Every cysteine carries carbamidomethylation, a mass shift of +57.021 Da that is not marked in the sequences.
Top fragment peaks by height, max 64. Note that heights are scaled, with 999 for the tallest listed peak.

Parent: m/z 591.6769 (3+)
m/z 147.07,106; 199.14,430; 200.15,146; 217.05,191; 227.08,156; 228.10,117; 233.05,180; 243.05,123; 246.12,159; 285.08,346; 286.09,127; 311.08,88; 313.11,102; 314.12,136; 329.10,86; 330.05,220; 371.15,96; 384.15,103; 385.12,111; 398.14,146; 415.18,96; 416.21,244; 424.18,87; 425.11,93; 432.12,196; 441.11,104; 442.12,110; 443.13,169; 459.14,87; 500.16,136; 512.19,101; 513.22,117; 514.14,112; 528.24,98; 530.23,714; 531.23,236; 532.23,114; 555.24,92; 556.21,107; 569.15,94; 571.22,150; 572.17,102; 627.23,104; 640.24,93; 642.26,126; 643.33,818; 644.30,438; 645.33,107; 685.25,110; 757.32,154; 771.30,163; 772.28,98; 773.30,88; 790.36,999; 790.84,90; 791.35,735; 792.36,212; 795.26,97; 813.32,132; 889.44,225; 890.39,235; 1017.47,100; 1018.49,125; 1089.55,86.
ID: LISELEAGAVFINGLVK
Confidence in the match: confident
Chemical formula: C82H137N19O24; Monoisotopic mass: 1772.0084 Da; Error: +0.3 ppm; Cleavages seen: 14 of 16; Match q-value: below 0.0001; Source protein: Aldehyde dehydrogenase (Tery_1926, Q113Z3); Position in protein: 403-419; Observed mass: 1772.009 Da; Stretches of unproven order: G14-L15
Ions assigned:
147.07,y1
246.12,y2
416.21,y4
530.23,y5
643.33,y6
790.36,y7
889.44,y8
1017.47,y10
227.08,b2
314.12,b3
443.13,b4
556.21,b5
685.25,b6
813.32,b8
512.19,y5-18
513.22,y5-17
425.11,b4-18
199.14,a2
415.18,a4
528.24,a5
398.14,b8-18^2+ or y4-18
531.23,y5 13C
644.30,y6 13C

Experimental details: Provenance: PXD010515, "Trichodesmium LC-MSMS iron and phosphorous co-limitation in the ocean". The sample comes from Trichodesmium erythraeum IMS101. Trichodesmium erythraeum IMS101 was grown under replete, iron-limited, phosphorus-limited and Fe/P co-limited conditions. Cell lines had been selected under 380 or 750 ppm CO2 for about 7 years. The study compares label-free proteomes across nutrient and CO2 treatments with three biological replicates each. Recorded for this sample: strain: IMS101. Proteins were subjected to digestion with trypsin. Instrument of acquisition: Orbitrap Fusion. Expect fragment mass errors of up to 0.5 m/z.